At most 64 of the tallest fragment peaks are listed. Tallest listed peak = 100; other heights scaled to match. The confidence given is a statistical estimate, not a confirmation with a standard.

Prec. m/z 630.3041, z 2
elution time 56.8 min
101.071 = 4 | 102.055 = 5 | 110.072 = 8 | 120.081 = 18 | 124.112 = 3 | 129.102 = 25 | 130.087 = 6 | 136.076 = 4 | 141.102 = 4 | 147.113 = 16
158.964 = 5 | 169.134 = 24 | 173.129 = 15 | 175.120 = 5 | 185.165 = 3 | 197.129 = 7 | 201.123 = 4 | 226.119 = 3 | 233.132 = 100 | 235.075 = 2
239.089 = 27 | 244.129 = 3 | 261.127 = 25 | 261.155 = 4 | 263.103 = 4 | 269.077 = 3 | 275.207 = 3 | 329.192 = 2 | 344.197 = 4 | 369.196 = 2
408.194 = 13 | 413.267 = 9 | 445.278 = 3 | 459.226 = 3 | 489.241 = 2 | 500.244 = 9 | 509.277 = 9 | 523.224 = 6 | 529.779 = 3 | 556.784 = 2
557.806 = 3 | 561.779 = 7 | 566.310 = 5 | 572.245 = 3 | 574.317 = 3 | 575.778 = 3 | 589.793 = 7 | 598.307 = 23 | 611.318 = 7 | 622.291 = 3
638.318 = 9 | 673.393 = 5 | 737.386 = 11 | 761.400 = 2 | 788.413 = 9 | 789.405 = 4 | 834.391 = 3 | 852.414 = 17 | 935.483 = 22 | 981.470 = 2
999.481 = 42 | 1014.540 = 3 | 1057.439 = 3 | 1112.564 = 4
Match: M[Oxidation]IFDVESM[Oxidation]KK, probability 0.99
Modified residues: oxidation on M1 and oxidation on M8 | Error: -0.1 ppm | Share of listed intensity explained: 69% | Bonds covered: 8 of 9 | Source protein: Poly [ADP-ribose] polymerase 1 (PARP1, P09874) | Organism: Homo sapiens | Measured neutral mass: 1258.594 Da
Identified fragments: {"imm E": 102.055, "imm F": 120.081, "y1-H2O": 129.102, "y1-NH3": 130.087, "y1": 147.113, "b2-CH4SO": 197.129, "a2": 233.132, "internal-SM[Oxidation]": 235.075, "b2": 261.127, "internal-FD": 263.103, "y2": 275.207, "b3-CH4SO": 344.197, "y6 2+": 369.196, "b3": 408.194, "y4-CH4SO": 445.278, "b4-CH4SO": 459.226, "y8 2+": 500.244, "y4": 509.277, "b4": 523.224, "y9 2+": 556.784, "y5-CH4SO": 574.317, "precursor-CH4SO 2+": 598.307, "b5": 622.291, "y5": 638.318, "y6-CH4SO": 673.393, "y6": 737.386, "y7-CH4SO": 788.413, "y7": 852.414, "y8-CH4SO": 935.483, "y8-H2O": 981.470, "y8": 999.481, "y9": 1112.564}

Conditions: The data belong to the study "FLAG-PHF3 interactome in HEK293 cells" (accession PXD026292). Sample origin: Homo sapiens. Digestion of the proteins employed trypsin. Setup: Q Exactive, HCD.